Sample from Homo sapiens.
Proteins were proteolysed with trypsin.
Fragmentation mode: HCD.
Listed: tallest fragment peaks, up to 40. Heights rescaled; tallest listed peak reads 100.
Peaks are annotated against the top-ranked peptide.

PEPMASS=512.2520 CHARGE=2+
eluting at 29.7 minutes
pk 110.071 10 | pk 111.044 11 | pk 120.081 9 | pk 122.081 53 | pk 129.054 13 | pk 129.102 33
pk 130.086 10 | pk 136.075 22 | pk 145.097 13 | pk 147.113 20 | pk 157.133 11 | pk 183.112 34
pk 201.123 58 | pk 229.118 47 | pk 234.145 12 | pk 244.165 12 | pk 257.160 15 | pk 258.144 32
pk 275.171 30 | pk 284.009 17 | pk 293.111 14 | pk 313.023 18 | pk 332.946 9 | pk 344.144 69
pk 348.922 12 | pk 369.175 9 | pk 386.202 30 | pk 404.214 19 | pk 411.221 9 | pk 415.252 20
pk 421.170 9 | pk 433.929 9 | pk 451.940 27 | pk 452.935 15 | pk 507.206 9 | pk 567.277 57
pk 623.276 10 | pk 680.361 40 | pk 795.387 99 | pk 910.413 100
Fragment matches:
147.113 → y1
275.171 → y2
404.214 → y3
567.277 → y4
680.361 → y5
795.387 → y6
910.413 → y7
229.118 → b2
344.144 → b3
129.102 → y1-H2O
130.086 → y1-NH3
257.160 → y2-H2O
258.144 → y2-NH3
386.202 → y3-H2O
201.123 → a2
293.111 → internal YQ[+0.9840]
421.170 → internal YQ[+0.9840]Q
507.206 → internal DDLY
136.075 → immonium Y
Likeliest peptide: LDDLYQ[+0.9840]QK (almost certain)
Chemical formula: C45H70N10O17; Monoisotopic mass: 1022.4920 Da; Explained intensity: 68%; Precursor neutral mass: 1022.489 Da; Residues the ladder does not order: none